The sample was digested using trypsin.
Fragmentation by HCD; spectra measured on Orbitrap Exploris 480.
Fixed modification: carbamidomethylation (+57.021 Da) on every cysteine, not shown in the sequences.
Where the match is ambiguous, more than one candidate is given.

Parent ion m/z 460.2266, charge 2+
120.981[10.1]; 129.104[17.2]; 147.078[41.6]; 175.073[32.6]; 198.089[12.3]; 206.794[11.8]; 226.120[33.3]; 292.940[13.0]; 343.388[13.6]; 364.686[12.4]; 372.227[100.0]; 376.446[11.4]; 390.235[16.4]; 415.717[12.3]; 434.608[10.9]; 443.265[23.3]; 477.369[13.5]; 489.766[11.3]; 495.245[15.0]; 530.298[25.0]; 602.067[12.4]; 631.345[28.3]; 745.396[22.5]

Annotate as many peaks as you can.
372.227 [y3], 443.265 [y4], 530.298 [y5], 631.345 [y6], 745.396 [y7], 175.073 [b2], 129.104 [y1-H2O], 364.686 [y7-NH3++], 147.078 [a2], 226.120 [int. PQ]

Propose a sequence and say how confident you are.
SSNTSAPQK
ID confidence: 99%

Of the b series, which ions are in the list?
b2.